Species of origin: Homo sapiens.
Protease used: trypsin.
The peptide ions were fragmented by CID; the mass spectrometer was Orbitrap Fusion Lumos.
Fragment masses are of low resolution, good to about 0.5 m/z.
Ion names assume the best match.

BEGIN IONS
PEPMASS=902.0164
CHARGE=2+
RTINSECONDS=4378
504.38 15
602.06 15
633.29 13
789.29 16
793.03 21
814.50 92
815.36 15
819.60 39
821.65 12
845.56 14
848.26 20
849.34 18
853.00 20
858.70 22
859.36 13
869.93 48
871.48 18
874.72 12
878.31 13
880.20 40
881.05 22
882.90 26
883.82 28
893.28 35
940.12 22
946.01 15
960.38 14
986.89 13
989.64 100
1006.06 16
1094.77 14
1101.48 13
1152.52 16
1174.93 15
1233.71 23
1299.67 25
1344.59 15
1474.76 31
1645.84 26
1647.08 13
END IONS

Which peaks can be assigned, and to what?
ion	m/z
y(2)	504.38
y(3)	633.29
y(5)	819.60
y(7)	989.64
y(9)	1233.71
y(11)	1474.76
b(5)	814.50
b(6)	871.48
b(10)	1299.67
prec-H2O^2	893.28
b(5)+i	815.36

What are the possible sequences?
(+229.16)-VIQEDGLSVEQK(+229.16) 99%

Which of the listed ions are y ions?
y2, y3, y5, y7, y9 and y11.

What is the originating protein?
Dynein axonemal assembly factor 9 (DNAAF9, Q5TEA3), residues 660 to 671.